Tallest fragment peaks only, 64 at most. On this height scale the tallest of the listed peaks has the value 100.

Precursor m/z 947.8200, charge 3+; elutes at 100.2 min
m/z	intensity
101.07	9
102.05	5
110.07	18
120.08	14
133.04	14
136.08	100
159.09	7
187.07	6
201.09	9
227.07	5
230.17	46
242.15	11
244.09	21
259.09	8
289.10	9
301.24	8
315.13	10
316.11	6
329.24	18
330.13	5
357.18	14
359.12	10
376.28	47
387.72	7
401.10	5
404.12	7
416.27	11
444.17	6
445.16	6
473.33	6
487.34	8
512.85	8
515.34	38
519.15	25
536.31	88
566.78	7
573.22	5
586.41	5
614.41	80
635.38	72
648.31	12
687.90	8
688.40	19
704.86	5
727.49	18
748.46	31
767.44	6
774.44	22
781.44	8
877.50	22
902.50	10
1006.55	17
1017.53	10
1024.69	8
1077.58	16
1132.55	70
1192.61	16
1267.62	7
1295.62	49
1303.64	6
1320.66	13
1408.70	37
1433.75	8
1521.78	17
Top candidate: [+229.1629]-VSVVC[+57.0215]QDDYIIQDAEEIVC[+57.0215]K[+229.1629] (0.99)
Mods: a TMT 6/10/11-plex tag on the N-terminus, carbamidomethylation on C5, carbamidomethylation on C19 and a TMT 6/10/11-plex tag on K20 | Formula: C117[13C]8H203N27[15N]2O41S2 | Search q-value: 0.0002 | Protein: Complement factor H (CFH, A0A8C0S2A6) | Position in protein: 831-850 | Organism: Canis lupus | Neutral mass: 2840.438 Da
Fragment matches:
101.07	9	immonium Q
102.05	5	immonium E
110.07	18	none
120.08	14	none
133.04	14	immonium C(cam)
136.08	100	immonium Y
159.09	7	none
187.07	6	int. DA
201.09	9	int. AE
227.07	5	none
230.17	46	intact tag
242.15	11	int. IQ
244.09	21	int. QD
259.09	8	int. EE
289.10	9	int. C[+57.0215]Q
301.24	8	a1
315.13	10	int. QDA
316.11	6	int. DAE
329.24	18	b1
330.13	5	int. AEE
357.18	14	int. IQD
359.12	10	int. QDD
376.28	47	y1
387.72	7	none
401.10	5	none
404.12	7	int. C[+57.0215]QD
416.27	11	b2
444.17	6	int. QDAE
445.16	6	int. DAEE
473.33	6	none
487.34	8	a3
512.85	8	none
515.34	38	b3
519.15	25	int. C[+57.0215]QDD
536.31	88	y2
566.78	7	none
573.22	5	none
586.41	5	a4
614.41	80	b4
635.38	72	y3
648.31	12	none
687.90	8	none
688.40	19	none
704.86	5	none
727.49	18	none
748.46	31	y4
767.44	6	none
774.44	22	b5
781.44	8	none
877.50	22	y5
902.50	10	b6
1006.55	17	y6
1017.53	10	b7
1024.69	8	none
1077.58	16	y7
1132.55	70	b8
1192.61	16	y8
1267.62	7	a9
1295.62	49	b9
1303.64	6	y9-NH3
1320.66	13	y9
1408.70	37	b10
1433.75	8	y10
1521.78	17	b11

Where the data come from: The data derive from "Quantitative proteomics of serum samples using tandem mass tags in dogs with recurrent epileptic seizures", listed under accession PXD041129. The biological source of the sample is Canis lupus. Serum proteins reduced, alkylated, acetone precipitated, trypsin digested, TMT six-plex labeled, combined with internal standard pool; nanoLC C18 120 min gradient, Q Exactive Plus DDA Top8. The sample: material: serum. Cleavage enzyme: trypsin.